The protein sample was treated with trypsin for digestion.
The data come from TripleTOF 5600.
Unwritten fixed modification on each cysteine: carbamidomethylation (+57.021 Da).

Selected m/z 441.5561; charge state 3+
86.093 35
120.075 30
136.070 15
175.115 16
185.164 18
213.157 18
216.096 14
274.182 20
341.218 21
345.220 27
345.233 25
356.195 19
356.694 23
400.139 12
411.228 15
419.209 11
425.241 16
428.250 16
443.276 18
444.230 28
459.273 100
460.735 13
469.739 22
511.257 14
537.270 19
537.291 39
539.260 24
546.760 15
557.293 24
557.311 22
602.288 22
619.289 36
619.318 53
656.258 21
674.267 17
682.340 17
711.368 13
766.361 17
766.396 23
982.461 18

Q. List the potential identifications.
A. VLQSEFCNAVR, probability 0.99

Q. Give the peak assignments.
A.
185.164  a2
213.157  b2
341.218  b3
345.220  y3
411.228  b4-NH3
428.250  b4
459.273  y4
557.293  b5
619.289  y5
766.361  y6